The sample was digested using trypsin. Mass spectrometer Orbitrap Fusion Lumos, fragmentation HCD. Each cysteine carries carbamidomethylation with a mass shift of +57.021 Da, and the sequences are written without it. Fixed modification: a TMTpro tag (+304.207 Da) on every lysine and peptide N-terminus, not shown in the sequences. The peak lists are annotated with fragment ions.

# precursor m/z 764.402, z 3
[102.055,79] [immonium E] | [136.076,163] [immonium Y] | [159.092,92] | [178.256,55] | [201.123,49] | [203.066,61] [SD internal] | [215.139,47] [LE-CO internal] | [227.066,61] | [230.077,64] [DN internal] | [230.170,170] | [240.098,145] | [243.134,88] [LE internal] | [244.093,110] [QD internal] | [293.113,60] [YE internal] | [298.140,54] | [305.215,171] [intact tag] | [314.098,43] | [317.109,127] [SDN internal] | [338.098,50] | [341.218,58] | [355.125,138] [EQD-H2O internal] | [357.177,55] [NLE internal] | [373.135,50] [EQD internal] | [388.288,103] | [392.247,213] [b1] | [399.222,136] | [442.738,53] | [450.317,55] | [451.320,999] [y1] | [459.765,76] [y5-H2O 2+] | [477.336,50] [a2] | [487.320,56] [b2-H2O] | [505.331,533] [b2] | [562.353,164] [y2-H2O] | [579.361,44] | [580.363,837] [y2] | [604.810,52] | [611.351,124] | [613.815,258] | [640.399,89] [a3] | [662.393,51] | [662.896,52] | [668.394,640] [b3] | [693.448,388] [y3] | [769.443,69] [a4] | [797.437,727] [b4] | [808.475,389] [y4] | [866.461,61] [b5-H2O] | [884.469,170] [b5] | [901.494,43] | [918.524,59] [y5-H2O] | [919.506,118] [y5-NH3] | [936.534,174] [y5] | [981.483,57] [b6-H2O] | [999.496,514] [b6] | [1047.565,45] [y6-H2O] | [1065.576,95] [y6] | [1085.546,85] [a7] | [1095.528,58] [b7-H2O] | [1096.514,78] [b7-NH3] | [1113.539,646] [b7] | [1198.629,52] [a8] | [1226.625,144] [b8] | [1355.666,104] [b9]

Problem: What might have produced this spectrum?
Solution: SLYESDNLEQDLEK (confidence 0.99)

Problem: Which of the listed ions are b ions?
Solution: b1, b2, b3, b4, b5, b6, b7, b8 and b9.

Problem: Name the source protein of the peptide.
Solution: Angiotensin-converting enzyme (Ace, P09470), residues 832 to 845.

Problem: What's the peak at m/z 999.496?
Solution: The peak at m/z 999.496 belongs to b6, i.e. the first 6 residues (SLYESD), charge 1+.

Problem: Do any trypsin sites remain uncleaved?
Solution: It has none.